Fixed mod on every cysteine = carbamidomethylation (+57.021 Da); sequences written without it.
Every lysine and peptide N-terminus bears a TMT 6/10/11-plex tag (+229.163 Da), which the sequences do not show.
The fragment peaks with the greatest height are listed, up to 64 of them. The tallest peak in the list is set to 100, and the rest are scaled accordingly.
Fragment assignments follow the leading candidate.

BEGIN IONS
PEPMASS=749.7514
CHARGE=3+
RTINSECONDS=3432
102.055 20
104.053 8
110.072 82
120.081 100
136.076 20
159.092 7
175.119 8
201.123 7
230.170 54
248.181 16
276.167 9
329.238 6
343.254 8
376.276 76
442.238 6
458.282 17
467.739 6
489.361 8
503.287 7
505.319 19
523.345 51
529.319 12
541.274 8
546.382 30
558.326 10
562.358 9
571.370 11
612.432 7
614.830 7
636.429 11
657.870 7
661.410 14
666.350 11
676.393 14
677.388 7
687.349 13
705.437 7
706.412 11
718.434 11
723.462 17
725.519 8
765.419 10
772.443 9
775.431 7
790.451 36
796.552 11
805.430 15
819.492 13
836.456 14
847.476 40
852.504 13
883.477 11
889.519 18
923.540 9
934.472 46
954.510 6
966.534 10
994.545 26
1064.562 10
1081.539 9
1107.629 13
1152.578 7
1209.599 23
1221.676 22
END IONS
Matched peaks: 102.055 (imm E); 110.072 (imm H); 120.081 (imm F); 230.170 (whole tag); 343.254 (b1); 376.276 (y1); 458.282 (b2); 489.361 (y2); 546.382 (y3); 571.370 (b3); 661.410 (y4); 718.434 (b4); 765.419 (y11++); 772.443 (y5-H2O); 790.451 (y5); 847.476 (b5); 889.519 (y6); 994.545 (b6); 1107.629 (b7); 1221.676 (b8)
First choice: LDIFEFLNHVEDGLK (prob. 99%)
PTMs: only the fixed ones; Formula: C99[13C]8H165N21[15N]2O29; Theoretical neutral mass: 2246.2353 Da; Error: -1.3 ppm; Bond coverage: 14 of 14; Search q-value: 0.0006; Protein match: Cullin-associated NEDD8-dissociated protein 1 (CAND1, Q86VP6); Residues: 1100-1114; Taxon: Homo sapiens; Measured neutral mass: 2246.232 Da

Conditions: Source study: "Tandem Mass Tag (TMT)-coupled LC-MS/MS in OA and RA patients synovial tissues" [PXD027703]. Organism of origin: Homo sapiens. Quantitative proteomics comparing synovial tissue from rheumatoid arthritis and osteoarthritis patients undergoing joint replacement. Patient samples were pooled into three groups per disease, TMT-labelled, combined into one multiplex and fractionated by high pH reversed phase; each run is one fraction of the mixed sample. The sample: run type: fraction series; material: synovial tissue; mixed groups: rheumatoid arthritis pools and osteoarthritis pools; extract: high pH reversed-phase peptide fraction. enzyme=trypsin. Tandem mass spectra were obtained on Q Exactive by means of HCD fragmentation.